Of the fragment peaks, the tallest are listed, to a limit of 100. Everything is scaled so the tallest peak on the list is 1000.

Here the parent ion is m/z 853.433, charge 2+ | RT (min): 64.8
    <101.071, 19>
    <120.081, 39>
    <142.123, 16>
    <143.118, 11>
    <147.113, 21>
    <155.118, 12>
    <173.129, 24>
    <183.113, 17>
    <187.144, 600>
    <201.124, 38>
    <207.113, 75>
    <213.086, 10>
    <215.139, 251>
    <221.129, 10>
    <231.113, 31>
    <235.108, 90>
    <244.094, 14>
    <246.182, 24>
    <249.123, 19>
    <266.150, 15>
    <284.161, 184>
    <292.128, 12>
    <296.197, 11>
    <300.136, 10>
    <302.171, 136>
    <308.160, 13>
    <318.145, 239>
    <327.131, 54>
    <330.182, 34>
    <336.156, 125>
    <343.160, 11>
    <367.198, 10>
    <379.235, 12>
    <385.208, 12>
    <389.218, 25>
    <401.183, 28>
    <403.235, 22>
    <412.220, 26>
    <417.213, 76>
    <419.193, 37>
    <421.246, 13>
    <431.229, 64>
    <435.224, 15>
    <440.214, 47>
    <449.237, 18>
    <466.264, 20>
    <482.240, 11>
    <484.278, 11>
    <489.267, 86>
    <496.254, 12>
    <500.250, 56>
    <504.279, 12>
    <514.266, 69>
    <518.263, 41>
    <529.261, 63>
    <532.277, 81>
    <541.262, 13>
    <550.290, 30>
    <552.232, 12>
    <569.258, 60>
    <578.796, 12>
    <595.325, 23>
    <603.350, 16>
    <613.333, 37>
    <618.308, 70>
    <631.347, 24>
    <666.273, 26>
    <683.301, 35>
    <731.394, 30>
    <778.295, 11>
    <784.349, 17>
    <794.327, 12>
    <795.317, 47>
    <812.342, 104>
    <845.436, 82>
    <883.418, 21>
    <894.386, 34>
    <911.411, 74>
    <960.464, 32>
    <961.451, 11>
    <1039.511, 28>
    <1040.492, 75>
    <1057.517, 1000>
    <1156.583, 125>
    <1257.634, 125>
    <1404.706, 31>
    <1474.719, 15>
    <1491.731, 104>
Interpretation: TISFTVPDNLENEVK
ID confidence: secure
Other contenders: none
Calculated monoisotopic mass: 1704.8570 Da; Share of listed intensity explained: 80%; Backbone bonds with an ion: 12 of 14; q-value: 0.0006; From protein: Serine-repeat antigen protein 6 (SERA6, Q9TY96); Location: 77-91; Taxon: Plasmodium falciparum; Precursor neutral mass: 1704.851 Da
Peak labels: F immonium = 120.081, y1 = 147.113, int IS-CO = 173.129, int IS-H2O = 183.113, a2 = 187.144, int IS = 201.124, int SF-CO = 207.113, int PD = 213.086, b2 = 215.139, int FT-CO = 221.129, int FT-H2O = 231.113, int SF = 235.108, int EN = 244.094, y2 = 246.182, int FT = 249.123, b3-H2O = 284.161, b3 = 302.171, int SFT-H2O = 318.145, int PDN = 327.131, int SFT = 336.156, int DNL = 343.160, a4 = 421.246, b4-H2O = 431.229, int SFTV = 435.224, int PDNL = 440.214, b4 = 449.237, y4 = 489.267, y9++ = 529.261, b5-H2O = 532.277, b5 = 550.290, int PDNLE = 569.258, y10++ = 578.796, y5 = 618.308, b6-H2O = 631.347, int PDNLEN = 683.301, y6 = 731.394, y7 = 845.436, y8 = 960.464, y9-H2O = 1039.511, y9-NH3 = 1040.492, y9 = 1057.517, y10 = 1156.583, y11 = 1257.634, y12 = 1404.706, y13-NH3 = 1474.719, y13 = 1491.731

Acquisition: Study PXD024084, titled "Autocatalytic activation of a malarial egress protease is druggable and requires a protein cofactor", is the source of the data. Sampled organism(s): Plasmodium falciparum 3D7. Experimental condition: material: schizonts (in human erythrocytes); extract: anti-HA immunoprecipitate, SDS-PAGE gel band; fraction: gel band A. Digestion protease: trypsin. Tandem mass spectra were obtained on Orbitrap Fusion Lumos by means of HCD fragmentation.